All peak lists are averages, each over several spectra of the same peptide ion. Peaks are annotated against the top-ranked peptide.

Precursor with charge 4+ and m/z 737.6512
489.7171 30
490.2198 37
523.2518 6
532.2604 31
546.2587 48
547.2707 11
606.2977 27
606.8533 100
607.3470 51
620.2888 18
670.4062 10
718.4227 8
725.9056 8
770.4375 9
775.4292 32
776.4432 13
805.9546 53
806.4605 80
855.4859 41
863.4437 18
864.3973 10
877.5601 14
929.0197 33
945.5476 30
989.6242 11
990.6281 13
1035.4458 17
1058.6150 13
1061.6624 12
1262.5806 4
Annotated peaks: 989.6242: y9, 770.4375: y15++, 805.9546: y16++ +A, 855.4859: y17++ +V, 929.0197: y18++ +F, 863.4437: y24+++, 489.7171: b8++, 546.2587: b9++ +L, 490.2198: int. DNLF, 806.4605: y16++ M+1, 990.6281: y9 M+1
ID: FIVHDHDNLFVAAEAAHALGIAVLIYK
Estimated confidence: 90%
Modified residues: none
Formula: C139H211N35O36
Calculated monoisotopic mass: 2946.5756 Da
Share of listed intensity explained: 47%
Backbone bonds with an ion: 7 of 26

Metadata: Sample organism: Zea mays. MS2 fragmentation method: CID.